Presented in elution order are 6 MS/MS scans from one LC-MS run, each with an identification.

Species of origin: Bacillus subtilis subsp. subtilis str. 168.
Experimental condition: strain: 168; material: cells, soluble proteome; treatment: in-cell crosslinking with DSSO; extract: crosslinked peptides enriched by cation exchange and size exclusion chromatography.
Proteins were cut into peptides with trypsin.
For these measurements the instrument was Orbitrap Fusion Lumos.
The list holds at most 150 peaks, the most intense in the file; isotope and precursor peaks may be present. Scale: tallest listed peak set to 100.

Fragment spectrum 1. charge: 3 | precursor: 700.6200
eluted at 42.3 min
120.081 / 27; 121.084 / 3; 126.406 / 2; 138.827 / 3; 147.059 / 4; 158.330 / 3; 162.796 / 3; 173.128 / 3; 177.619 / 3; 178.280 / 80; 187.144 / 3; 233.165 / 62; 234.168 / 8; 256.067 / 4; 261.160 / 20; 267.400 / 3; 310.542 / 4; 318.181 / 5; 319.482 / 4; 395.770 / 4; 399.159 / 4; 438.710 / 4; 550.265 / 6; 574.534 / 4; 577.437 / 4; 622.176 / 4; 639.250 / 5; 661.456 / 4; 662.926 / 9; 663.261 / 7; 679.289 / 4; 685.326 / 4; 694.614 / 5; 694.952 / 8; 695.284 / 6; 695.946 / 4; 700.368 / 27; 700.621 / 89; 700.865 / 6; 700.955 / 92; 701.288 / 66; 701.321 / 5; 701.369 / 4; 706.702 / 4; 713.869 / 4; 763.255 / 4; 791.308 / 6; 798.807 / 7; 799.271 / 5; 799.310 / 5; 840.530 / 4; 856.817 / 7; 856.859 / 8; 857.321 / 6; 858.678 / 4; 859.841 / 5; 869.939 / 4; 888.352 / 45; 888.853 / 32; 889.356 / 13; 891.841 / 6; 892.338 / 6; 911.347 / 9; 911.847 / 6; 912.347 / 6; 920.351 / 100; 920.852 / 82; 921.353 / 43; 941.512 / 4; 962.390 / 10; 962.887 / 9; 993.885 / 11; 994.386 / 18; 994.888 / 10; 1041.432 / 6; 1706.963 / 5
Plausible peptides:
#1 LFGADC[+71.0371]DHEAM[+15.9949]TGDEVM[+15.9949]R (very likely)
Annotation: 920.351 -> y16(2+); 700.955 -> p(3+) 13C; 700.621 -> p(3+); 920.852 -> y16(2+) 13C; 701.288 -> p(3+) 13C2; 233.165 -> a2; 888.352 -> y16-CH4SO(2+); 921.353 -> y16(2+) 13C2; 888.853 -> y16-CH4SO(2+) 13C; 120.081 -> immonium F; 261.160 -> b2; 994.386 -> y17(2+) 13C; 889.356 -> y16-CH4SO(2+) 13C2; 993.885 -> y17(2+); 994.888 -> y17(2+) 13C2; 662.926 -> y17(3+); 911.347 -> y16-H2O(2+); 234.168 -> a2 13C; 694.952 -> p-NH3(3+); 663.261 -> y17(3+) 13C; 798.807 -> y13(2+); 1041.432 -> y9; 550.265 -> y4; 912.347 -> y16-H2O(2+) 13C2; 695.284 -> p-NH3(3+) 13C; 911.847 -> y16-H2O(2+) 13C; 892.338 -> y15(2+) 13C; 891.841 -> y15(2+); 859.841 -> y15-CH4SO(2+); 799.310 -> y13(2+) 13C; 694.614 -> p-H2O(3+); 318.181 -> b3; 639.250 -> b11(2+); 679.289 -> p-CH4SO(3+); 121.084 -> immonium F 13C

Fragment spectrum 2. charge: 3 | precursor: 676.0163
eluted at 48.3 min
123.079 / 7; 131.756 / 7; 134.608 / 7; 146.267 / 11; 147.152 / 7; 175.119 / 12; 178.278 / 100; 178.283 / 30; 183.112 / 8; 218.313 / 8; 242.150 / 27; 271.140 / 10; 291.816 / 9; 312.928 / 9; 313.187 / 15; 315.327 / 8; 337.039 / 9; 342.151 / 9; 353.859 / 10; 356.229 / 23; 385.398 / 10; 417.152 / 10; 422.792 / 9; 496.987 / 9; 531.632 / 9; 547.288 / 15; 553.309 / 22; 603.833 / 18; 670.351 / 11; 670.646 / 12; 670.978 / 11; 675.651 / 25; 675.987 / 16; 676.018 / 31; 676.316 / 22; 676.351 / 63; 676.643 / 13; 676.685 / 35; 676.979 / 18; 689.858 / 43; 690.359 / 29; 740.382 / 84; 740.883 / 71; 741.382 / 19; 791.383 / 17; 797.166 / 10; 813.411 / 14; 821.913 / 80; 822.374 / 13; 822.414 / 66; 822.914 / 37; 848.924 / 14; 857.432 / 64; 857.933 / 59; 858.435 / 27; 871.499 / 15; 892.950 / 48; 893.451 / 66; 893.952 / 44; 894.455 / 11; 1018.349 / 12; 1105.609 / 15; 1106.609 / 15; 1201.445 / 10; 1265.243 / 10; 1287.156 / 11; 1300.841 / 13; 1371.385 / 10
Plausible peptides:
#1 AGIAAYTGDTPHNTVTPIAR (very likely)
Annotation: 740.382 -> y14(2+); 821.913 -> y15(2+); 740.883 -> y14(2+) 13C; 822.414 -> y15(2+) 13C; 893.451 -> y17(2+) 13C; 857.432 -> y16(2+); 676.351 -> p(3+) 13C; 857.933 -> y16(2+) 13C; 892.950 -> y17(2+); 893.952 -> y17(2+) 13C2; 689.858 -> y13(2+); 822.914 -> y15(2+) 13C2; 676.685 -> p(3+) 13C2; 676.018 -> p(3+); 690.359 -> y13(2+) 13C; 242.150 -> b3; 858.435 -> y16(2+) 13C2; 553.309 -> y10(2+); 741.382 -> y14(2+) 13C2; 603.833 -> y11(2+); 313.187 -> b4; 871.499 -> y8; 1106.609 -> y10 13C; 547.288 -> b6; 1105.609 -> y10; 848.924 -> y16-NH3(2+); 175.119 -> y1; 894.455 -> y17(2+) 13C3

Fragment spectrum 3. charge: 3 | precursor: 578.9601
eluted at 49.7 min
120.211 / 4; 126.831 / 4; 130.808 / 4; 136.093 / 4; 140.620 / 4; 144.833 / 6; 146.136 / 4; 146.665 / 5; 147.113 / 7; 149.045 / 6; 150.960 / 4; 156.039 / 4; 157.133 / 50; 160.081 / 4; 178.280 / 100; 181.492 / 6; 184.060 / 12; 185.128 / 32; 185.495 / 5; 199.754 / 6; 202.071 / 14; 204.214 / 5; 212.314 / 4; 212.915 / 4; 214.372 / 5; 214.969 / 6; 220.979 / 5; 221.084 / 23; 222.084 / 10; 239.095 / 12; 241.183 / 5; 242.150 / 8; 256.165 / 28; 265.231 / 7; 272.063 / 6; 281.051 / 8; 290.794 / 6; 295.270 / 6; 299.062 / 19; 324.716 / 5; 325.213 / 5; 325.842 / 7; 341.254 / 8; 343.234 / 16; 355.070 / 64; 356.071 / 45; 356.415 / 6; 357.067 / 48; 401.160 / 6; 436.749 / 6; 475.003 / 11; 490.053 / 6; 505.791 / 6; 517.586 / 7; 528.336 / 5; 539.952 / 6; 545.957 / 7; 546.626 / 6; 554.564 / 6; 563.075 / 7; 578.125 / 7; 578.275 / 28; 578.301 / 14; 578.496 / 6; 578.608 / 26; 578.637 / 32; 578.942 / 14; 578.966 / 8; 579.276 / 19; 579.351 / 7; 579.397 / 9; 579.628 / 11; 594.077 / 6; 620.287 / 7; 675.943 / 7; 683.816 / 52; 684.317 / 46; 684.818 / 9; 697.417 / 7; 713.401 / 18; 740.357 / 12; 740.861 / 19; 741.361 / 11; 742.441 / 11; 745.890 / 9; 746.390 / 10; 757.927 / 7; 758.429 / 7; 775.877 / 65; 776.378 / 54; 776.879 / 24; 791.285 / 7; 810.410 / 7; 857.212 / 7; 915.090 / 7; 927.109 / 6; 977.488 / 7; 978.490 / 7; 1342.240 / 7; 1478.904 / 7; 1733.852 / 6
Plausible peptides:
#1 AIALGASC[+71.0371]TGM[+15.9949]AGHFLK (very likely)
Annotation: 775.877 -> y15(2+); 776.378 -> y15(2+) 13C; 683.816 -> y13(2+); 157.133 -> a2; 684.317 -> y13(2+) 13C; 185.128 -> b2; 256.165 -> b3; 776.879 -> y15(2+) 13C2; 740.861 -> y14(2+) 13C; 740.357 -> y14(2+); 741.361 -> y14(2+) 13C2; 684.818 -> y13(2+) 13C2; 242.150 -> int. ALG; 147.113 -> y1; 977.488 -> y9; 517.586 -> y15(3+); 978.490 -> y9 13C

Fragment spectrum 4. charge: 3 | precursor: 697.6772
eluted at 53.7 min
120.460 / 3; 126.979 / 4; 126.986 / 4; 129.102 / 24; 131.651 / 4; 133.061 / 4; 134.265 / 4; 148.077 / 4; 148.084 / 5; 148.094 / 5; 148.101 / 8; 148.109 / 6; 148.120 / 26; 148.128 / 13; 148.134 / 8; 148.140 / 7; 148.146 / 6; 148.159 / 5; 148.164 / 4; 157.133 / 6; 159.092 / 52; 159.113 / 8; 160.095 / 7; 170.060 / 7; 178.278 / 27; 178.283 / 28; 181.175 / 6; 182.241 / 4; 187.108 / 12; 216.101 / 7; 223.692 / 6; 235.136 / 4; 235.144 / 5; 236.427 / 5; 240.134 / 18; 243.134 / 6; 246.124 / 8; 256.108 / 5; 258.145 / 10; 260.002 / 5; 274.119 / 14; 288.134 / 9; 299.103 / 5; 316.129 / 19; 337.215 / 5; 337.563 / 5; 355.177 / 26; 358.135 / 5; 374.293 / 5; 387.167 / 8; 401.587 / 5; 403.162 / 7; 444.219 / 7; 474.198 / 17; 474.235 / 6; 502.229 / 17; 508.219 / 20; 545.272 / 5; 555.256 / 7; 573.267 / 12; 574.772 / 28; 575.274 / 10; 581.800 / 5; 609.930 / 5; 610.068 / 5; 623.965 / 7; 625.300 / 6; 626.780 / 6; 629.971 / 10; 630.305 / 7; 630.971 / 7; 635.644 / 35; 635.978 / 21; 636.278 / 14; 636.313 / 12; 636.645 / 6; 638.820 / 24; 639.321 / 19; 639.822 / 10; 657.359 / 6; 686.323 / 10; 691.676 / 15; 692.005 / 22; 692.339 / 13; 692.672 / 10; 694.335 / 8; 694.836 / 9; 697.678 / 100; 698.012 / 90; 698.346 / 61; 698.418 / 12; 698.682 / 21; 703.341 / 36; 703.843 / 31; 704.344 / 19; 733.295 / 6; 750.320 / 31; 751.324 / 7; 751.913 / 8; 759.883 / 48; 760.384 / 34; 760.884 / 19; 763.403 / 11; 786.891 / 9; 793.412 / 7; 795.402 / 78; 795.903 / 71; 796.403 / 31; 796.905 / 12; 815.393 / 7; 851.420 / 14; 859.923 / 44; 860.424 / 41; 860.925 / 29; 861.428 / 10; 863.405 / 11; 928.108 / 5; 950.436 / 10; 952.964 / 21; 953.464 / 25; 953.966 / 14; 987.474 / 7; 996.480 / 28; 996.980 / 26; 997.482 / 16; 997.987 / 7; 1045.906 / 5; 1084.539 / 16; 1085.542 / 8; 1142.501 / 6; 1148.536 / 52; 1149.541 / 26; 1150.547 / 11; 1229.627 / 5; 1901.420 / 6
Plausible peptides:
#1 VSWEAIEKPTSLNQGM(+15.99)ER (near certain)
Annotation: 697.678 -> p(3+); 698.012 -> p(3+) 13C; 795.402 -> y14(2+); 795.903 -> y14(2+) 13C; 698.346 -> p(3+) 13C2; 159.092 -> immonium W; 1148.536 -> y10; 759.883 -> y13(2+); 859.923 -> y15(2+); 860.424 -> y15(2+) 13C; 703.341 -> y12(2+); 635.644 -> y16(3+); 760.384 -> y13(2+) 13C; 750.320 -> y6; 703.843 -> y12(2+) 13C; 796.403 -> y14(2+) 13C2; 860.925 -> y15(2+) 13C2; 574.772 -> y10(2+); 996.480 -> y17(2+); 996.980 -> y17(2+) 13C; 355.177 -> b3-H2O; 1149.541 -> y10 13C; 953.464 -> y16(2+) 13C; 638.820 -> y11(2+); 692.005 -> p-NH3(3+); 698.682 -> p(3+) 13C3; 635.978 -> y16(3+) 13C; 952.964 -> y16(2+); 508.219 -> y4; 639.321 -> y11(2+) 13C; 704.344 -> y12(2+) 13C2; 316.129 -> int. WE; 760.884 -> y13(2+) 13C2; 240.134 -> int. EK-H2O; 474.198 -> int. SWEA; 502.229 -> b4; 1084.539 -> y10-CH4SO; 997.482 -> y17(2+) 13C2; 691.676 -> p-H2O(3+); 636.278 -> y5; 953.966 -> y16(2+) 13C2; 274.119 -> int. SW; 692.339 -> p-NH3(3+) 13C; 187.108 -> b2; 573.267 -> b5; 636.313 -> y16(3+) 13C2; 796.905 -> y14(2+) 13C3; 1150.547 -> y10 13C2; 763.403 -> y14-CH4SO(2+); 863.405 -> y7; 639.822 -> y11(2+) 13C2; 258.145 -> int. EK; 575.274 -> y10(2+) 13C; 686.323 -> y6-CH4SO; 692.672 -> p-NH3(3+) 13C2; 861.428 -> y15(2+) 13C3; 950.436 -> y8; 694.836 -> y12-H2O(2+) 13C; 288.134 -> int. WE-CO; 786.891 -> y14-NH3(2+); 159.113 -> a2; 694.335 -> y12-H2O(2+); 387.167 -> int. WEA; 246.124 -> int. SW-CO; 1085.542 -> y10-CH4SO 13C; 555.256 -> b5-H2O; 997.987 -> y17(2+) 13C3; 403.162 -> int. SWE; 987.474 -> y17-H2O(2+); 444.219 -> y4-CH4SO; 751.324 -> y6 13C; 815.393 -> b7; 160.095 -> immonium W 13C; 733.295 -> y6-NH3; 636.645 -> y16(3+) 13C3; 474.235 -> a4; 243.134 -> int. IE; 545.272 -> a5; 256.108 -> int. SW-H2O

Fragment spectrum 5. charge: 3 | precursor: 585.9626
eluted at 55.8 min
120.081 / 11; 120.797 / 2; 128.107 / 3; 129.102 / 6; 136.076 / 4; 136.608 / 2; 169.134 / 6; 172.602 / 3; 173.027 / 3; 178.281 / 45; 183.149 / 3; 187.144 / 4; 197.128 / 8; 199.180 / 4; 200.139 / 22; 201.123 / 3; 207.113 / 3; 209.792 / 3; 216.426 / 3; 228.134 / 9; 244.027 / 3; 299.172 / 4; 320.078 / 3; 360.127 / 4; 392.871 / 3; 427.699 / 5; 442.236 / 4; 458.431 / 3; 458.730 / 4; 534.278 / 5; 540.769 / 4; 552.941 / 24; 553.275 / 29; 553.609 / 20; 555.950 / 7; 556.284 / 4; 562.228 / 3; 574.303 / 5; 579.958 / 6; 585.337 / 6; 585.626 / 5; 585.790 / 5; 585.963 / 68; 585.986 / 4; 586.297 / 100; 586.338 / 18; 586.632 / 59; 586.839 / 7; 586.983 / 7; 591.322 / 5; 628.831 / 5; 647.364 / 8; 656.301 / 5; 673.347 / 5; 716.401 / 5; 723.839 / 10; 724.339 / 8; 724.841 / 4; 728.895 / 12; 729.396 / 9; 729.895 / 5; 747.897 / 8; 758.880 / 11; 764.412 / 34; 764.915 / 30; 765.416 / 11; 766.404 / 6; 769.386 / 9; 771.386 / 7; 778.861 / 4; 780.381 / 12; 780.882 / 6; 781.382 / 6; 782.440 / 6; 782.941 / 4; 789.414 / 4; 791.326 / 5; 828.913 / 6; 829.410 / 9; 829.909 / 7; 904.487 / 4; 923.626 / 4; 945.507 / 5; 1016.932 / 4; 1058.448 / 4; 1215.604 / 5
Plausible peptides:
#1 VPIGC[+71.0371]GELFIDHQEK (very likely)
Annotation: 586.297 -> p(3+) 13C; 585.963 -> p(3+); 586.632 -> p(3+) 13C2; 553.275 -> y14(3+) 13C; 552.941 -> y14(3+); 553.609 -> y14(3+) 13C2; 780.381 -> y13(2+); 120.081 -> immonium F; 723.839 -> y12(2+); 769.386 -> y6; 829.410 -> y14(2+) 13C; 724.339 -> y12(2+) 13C; 197.128 -> b2; 829.909 -> y14(2+) 13C2; 780.882 -> y13(2+) 13C; 828.913 -> y14(2+); 169.134 -> a2; 579.958 -> p-H2O(3+); 129.102 -> y1-H2O; 781.382 -> y13(2+) 13C2; 656.301 -> y5; 1215.604 -> b11; 724.841 -> y12(2+) 13C2; 458.730 -> y7(2+)

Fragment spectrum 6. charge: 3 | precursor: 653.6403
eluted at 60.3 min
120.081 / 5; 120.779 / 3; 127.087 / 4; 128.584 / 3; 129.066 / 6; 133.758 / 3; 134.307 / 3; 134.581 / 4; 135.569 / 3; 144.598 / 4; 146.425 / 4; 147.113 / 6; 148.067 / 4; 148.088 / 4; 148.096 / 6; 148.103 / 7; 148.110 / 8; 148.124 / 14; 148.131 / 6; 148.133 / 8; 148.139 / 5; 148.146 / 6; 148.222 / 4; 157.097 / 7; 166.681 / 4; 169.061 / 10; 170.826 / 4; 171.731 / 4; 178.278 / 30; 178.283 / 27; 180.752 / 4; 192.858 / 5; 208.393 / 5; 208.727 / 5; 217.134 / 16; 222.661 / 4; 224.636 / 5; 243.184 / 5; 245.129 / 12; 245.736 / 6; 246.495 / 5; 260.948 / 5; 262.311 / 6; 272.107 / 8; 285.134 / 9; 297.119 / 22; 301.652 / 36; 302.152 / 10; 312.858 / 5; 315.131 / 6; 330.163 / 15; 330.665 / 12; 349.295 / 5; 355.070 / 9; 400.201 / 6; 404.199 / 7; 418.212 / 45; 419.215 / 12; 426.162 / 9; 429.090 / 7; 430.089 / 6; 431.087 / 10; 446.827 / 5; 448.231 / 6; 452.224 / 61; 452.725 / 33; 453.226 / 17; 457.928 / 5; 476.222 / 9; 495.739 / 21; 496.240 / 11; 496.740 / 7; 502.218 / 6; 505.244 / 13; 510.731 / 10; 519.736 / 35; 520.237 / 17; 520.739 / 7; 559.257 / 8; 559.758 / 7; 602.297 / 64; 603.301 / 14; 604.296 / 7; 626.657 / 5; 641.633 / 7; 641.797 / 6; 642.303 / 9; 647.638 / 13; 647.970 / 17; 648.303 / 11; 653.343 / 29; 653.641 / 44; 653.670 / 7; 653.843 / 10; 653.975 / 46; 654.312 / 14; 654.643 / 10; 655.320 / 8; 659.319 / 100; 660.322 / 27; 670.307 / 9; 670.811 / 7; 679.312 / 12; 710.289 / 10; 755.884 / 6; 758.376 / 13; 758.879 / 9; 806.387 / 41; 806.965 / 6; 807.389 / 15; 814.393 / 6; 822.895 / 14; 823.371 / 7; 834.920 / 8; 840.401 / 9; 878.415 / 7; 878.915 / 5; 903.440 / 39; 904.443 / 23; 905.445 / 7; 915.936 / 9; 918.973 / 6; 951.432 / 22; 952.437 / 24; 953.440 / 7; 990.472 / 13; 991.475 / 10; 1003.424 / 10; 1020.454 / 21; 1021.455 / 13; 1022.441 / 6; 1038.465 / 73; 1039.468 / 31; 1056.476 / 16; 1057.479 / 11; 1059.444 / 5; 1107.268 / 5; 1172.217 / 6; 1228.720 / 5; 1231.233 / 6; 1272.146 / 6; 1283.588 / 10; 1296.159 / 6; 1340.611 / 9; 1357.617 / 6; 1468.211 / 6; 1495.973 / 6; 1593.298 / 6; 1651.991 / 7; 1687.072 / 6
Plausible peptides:
#1 EGQEFHLQSPFGPSPC[+71.0371]K (very likely)
Annotation: 659.319 -> y6; 1038.465 -> b9-H2O; 602.297 -> y5; 452.224 -> y8(2+); 653.975 -> p(3+) 13C; 418.212 -> y3; 653.641 -> p(3+); 806.387 -> y7; 903.440 -> y8; 301.652 -> y5(2+); 519.736 -> b9-H2O(2+); 452.725 -> y8(2+) 13C; 1039.468 -> b9-H2O 13C; 660.322 -> y6 13C; 952.437 -> b8-H2O 13C; 904.443 -> y8 13C; 297.119 -> b3-H2O; 951.432 -> b8-H2O; 495.739 -> y9(2+); 647.970 -> p-NH3(3+); 453.226 -> y8(2+) 13C2; 520.237 -> b9-H2O(2+) 13C; 217.134 -> int. PF-CO; 1056.476 -> b9; 330.163 -> y6(2+); 807.389 -> y7 13C; 654.312 -> p(3+) 13C2; 603.301 -> y5 13C; 822.895 -> y14(2+); 758.376 -> y13(2+); 647.638 -> p-H2O(3+); 990.472 -> y9; 505.244 -> y4; 245.129 -> int. PF; 419.215 -> y3 13C; 679.312 -> b12(2+); 330.665 -> y6(2+) 13C; 1057.479 -> b9 13C; 496.240 -> y9(2+) 13C; 648.303 -> p-NH3(3+) 13C; 654.643 -> p(3+) 13C3; 991.475 -> y9 13C; 302.152 -> int. PFG; 169.061 -> b2-H2O; 710.289 -> b6-H2O; 426.162 -> b4-H2O; 758.879 -> y13(2+) 13C; 642.303 -> b11-H2O(2+) 13C; 476.222 -> b8-H2O(2+); 285.134 -> int. FH; 670.307 -> b12-H2O(2+); 272.107 -> int. PC[+71.0371]; 953.440 -> b8-H2O 13C2; 670.811 -> b12-H2O(2+) 13C; 823.371 -> b7-H2O; 878.415 -> y15-NH3(2+); 905.445 -> y8 13C2; 520.739 -> b9-H2O(2+) 13C2; 496.740 -> y9(2+) 13C2; 147.113 -> y1; 641.797 -> b11-H2O(2+); 1357.617 -> b12; 400.201 -> y3-H2O; 315.131 -> b3; 878.915 -> y15-NH3(2+) 13C; 120.081 -> immonium F